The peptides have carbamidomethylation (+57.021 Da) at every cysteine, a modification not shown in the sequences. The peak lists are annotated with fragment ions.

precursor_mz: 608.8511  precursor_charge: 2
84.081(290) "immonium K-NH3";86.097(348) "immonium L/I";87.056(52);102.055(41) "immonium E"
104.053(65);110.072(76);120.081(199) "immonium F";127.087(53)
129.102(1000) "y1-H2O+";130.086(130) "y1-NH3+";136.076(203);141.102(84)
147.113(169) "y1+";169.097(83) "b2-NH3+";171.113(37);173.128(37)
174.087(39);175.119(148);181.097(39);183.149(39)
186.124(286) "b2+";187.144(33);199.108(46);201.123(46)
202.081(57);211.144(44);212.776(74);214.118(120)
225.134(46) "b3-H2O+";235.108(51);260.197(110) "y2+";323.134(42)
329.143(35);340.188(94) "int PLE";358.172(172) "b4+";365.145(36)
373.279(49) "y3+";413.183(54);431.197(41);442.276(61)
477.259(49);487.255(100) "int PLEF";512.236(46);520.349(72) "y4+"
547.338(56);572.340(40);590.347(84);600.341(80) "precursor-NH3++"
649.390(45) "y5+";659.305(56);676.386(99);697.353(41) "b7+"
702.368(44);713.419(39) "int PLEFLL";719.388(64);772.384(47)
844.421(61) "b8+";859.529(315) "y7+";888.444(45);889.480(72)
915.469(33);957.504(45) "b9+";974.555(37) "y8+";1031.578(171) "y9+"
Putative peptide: GKGDPLEFLLK
Match confidence: very high, 99%
Formula: C57H93N13O16
Monoisotopic mass: 1215.6863 Da
Precursor error: +1.1 ppm
Matched intensity: 63%
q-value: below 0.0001
Protein match: Uncharacterized protein (DPMN_026635, A0A9D4LRI0)
Position in protein: 314-324
Species: Dreissena polymorpha
Neutral mass: 1215.688 Da

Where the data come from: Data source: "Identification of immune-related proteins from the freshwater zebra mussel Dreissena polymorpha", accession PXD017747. The sample was taken from Dreissena polymorpha. Proteins were proteolysed with trypsin. These spectra were measured on Q Exactive HF.